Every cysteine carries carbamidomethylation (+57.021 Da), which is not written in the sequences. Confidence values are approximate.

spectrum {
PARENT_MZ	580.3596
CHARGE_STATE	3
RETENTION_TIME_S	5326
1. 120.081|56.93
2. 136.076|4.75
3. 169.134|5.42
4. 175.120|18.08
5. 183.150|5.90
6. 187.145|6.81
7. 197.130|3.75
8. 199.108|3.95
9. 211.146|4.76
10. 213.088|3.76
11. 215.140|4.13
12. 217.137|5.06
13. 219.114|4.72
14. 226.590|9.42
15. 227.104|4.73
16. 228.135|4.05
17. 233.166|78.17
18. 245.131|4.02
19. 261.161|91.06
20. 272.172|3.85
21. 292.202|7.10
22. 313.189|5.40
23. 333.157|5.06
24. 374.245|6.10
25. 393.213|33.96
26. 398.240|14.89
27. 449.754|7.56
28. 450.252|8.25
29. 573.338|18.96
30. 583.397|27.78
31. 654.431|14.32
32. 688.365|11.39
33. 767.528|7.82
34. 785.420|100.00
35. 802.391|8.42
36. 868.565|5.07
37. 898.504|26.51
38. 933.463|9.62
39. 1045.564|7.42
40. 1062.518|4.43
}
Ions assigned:
- 175.120: y1
- 583.397: y5
- 292.202: y5 2+
- 654.431: y6
- 868.565: y8
- 219.114: b2
- 333.157: b3
- 313.189: int. ALAG
- 120.081: immonium F
Proposed sequence: FANLALAGLTLAPLVVR [90%]
Modifications: none
Theoretical neutral mass: 1738.0505 Da
Intensity explained: 22%
Neutral mass: 1738.057 Da
Residues the ladder does not order: F1-A2, L4-L9, T10-L11, P13-V16
Probable co-eluting peptide: IFLPDGLLDR (2+, m/z 579.83): b2 261.161, b3 374.245, y5 573.338, y6 688.365, y7 785.420, y8 898.504

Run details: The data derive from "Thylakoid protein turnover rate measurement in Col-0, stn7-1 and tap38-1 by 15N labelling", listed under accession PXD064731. The sample is from Arabidopsis thaliana. Sample conditions: strain: Col-0; genotype: wild type; treatment: 15N metabolic labelling. Proteolytic enzyme: trypsin. Fragment spectra were generated by HCD and measured on Orbitrap Exploris 240.